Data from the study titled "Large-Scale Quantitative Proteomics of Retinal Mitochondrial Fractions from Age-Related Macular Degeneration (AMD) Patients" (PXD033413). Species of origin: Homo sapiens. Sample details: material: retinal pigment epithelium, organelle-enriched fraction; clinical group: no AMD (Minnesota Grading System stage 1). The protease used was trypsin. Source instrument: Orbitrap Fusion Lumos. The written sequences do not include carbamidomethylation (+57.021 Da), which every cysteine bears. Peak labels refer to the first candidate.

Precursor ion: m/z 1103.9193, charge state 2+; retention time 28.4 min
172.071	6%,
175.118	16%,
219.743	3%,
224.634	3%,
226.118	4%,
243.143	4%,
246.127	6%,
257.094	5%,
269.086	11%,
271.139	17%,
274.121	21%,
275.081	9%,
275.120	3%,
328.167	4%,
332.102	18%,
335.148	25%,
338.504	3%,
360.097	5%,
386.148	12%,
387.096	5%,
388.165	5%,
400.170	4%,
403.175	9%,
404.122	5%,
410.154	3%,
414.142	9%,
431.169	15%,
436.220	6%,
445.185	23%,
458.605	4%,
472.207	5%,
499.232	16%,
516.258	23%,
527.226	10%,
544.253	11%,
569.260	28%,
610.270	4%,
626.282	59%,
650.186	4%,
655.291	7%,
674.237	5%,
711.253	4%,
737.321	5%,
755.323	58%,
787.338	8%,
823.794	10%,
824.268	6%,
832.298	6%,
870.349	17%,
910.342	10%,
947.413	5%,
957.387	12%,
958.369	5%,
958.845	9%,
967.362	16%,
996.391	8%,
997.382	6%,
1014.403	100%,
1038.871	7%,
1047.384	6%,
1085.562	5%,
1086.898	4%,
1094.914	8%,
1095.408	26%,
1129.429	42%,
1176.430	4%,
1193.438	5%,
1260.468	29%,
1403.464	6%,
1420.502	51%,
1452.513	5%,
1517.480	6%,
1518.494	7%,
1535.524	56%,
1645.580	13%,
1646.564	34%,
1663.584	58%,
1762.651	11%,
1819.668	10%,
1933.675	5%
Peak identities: 172.071 -> internal NG, 175.118 -> y1, 246.127 -> a2, 271.139 -> internal NGV, 274.121 -> b2, 275.081 -> internal CN, 332.102 -> internal CNG, 335.148 -> y2, 388.165 -> b3, 404.122 -> internal QDC, 431.169 -> internal CNGV, 445.185 -> b4, 472.207 -> y3, 516.258 -> a5, 527.226 -> b5-NH3, 544.253 -> b5, 569.260 -> y4, 626.282 -> y5, 655.291 -> b6-NH3, 755.323 -> y6, 787.338 -> b7, 832.298 -> y14++, 870.349 -> y7, 910.342 -> y16++, 957.387 -> y8, 958.845 -> y17-NH3++, 967.362 -> y17++, 996.391 -> y9-H2O, 997.382 -> y9-NH3, 1014.403 -> y9, 1038.871 -> y18-NH3++, 1047.384 -> y18++, 1094.914 -> p-H2O++, 1095.408 -> p-NH3++, 1129.429 -> y10, 1193.438 -> b10, 1260.468 -> y11, 1403.464 -> y12-NH3, 1420.502 -> y12, 1452.513 -> b13, 1518.494 -> y13-NH3, 1535.524 -> y13, 1645.580 -> y14-H2O, 1646.564 -> y14-NH3, 1663.584 -> y14, 1762.651 -> y15, 1819.668 -> y16
Best candidate: LCNGVQDCMDGSDEGPHCR - firm
Modified residues: only the fixed ones | Chemical formula: C83H131N29O34S4 | Calculated mass: 2205.8296 Da | Precursor error: -2.5 ppm | Bond coverage: 18 of 18 | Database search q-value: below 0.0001 | Protein: Prolow-density lipoprotein receptor-related protein 1 (LRP1, Q07954) | Neutral mass: 2205.824 Da